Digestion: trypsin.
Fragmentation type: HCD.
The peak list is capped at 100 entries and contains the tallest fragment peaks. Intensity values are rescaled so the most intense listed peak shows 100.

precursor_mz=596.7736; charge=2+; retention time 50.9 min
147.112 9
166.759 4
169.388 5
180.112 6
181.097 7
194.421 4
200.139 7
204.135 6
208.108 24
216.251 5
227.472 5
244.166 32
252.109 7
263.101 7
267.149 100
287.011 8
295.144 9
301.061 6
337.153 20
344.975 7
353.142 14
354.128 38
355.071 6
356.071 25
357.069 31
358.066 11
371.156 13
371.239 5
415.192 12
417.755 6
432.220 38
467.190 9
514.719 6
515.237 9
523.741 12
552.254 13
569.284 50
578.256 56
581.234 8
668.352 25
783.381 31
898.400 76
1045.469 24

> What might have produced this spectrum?
FFDDVHNNGK
Conf.: confident, 99%
Lower-ranked matches: none

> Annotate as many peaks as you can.
267.149 (a2) | 898.400 (y8) | 569.284 (y5) | 432.220 (y4) | 783.381 (y7) | 668.352 (y6) | 1045.469 (y9) | 552.254 (y5-NH3) | 415.192 (y4-NH3) | 467.190 (int. DDVH) | 295.144 (b2) | 147.112 (y1) | 252.109 (int. HN) | 263.101 (int. FD) | 514.719 (b9-H2O^2) | 204.135 (y2)

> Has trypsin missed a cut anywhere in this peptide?
There are none.

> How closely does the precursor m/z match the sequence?
Theoretical m/z = 596.7727, thus error = +1.5 ppm.

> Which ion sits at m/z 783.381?
The ion y7 gives the peak at m/z 783.381; it corresponds to the last 7 residues (DVHNNGK), charge 1+.

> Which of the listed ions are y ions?
y1, y2, y4, y5, y6, y7, y8 and y9.